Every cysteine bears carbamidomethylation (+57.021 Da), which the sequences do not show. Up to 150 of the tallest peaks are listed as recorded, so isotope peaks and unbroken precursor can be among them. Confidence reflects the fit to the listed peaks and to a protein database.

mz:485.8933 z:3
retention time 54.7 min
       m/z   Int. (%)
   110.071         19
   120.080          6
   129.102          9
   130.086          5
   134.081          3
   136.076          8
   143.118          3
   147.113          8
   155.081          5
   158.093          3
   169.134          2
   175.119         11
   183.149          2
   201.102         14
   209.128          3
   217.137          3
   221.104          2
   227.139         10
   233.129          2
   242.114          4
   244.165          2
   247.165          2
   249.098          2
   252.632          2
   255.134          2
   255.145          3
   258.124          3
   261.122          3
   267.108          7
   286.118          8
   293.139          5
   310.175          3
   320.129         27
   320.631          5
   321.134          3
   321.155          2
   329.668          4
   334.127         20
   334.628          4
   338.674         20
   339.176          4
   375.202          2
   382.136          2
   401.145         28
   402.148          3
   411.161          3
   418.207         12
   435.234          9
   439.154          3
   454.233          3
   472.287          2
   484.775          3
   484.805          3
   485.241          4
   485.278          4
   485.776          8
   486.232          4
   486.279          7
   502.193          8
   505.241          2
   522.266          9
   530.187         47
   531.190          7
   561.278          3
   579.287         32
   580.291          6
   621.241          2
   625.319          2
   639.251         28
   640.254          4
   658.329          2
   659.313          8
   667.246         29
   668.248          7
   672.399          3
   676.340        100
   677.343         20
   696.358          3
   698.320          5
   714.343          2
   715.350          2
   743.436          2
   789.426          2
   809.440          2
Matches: {"(ac)-WGDEHIPGSPYR": "99%"}
PTMs: acetylation on the N-terminus; Calculated mass: 1454.6579 Da; Explained intensity: 74%; From protein: Filamin-A (FLNA, P21333); Location: 2632-2643
Assigned peaks: Imm-H at 110.071, Imm-Y at 136.076, int. PG at 155.081, y(1)-NH3 at 158.093, y(1) at 175.119, a(1) at 201.102, int. PY-CO at 233.129, int. PGS at 242.114, int. EH-H2O at 249.098, y(4)-H2O^2+ at 252.632, a(2) at 258.124, int. PY at 261.122, int. EH at 267.108, b(2) at 286.118, y(2)-NH3 at 321.155, y(6)-H2O^2+ at 329.668, b(5)^2+ at 334.127, b(5)^2+ isotope at 334.628, y(6)^2+ at 338.674, y(6)^2+ isotope at 339.176, int. DEH at 382.136, b(3) at 401.145, b(3) isotope at 402.148, y(3)-NH3 at 418.207, y(3) at 435.234, int. GDEH at 439.154, a(4) at 502.193, y(4)-NH3 at 505.241, y(4) at 522.266, b(4) at 530.187, b(4) isotope at 531.190, y(5)-H2O at 561.278, y(5) at 579.287, y(5) isotope at 580.291, a(5) at 639.251, a(5) isotope at 640.254, y(6)-H2O at 658.329, y(6)-NH3 at 659.313, b(5) at 667.246, b(5) isotope at 668.248, y(6) at 676.340, y(6) isotope at 677.343, y(7) at 789.426

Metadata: The biological source of the sample is Homo sapiens. Recorded for this sample: clinical group: histologically normal; time: adult; material: urinary bladder; extract: SDS-PAGE gel protein fractionation; method: gel fractionation, LTQ Orbitrap Elite; fraction: 21. The protease here was trypsin. Fragmentation: HCD.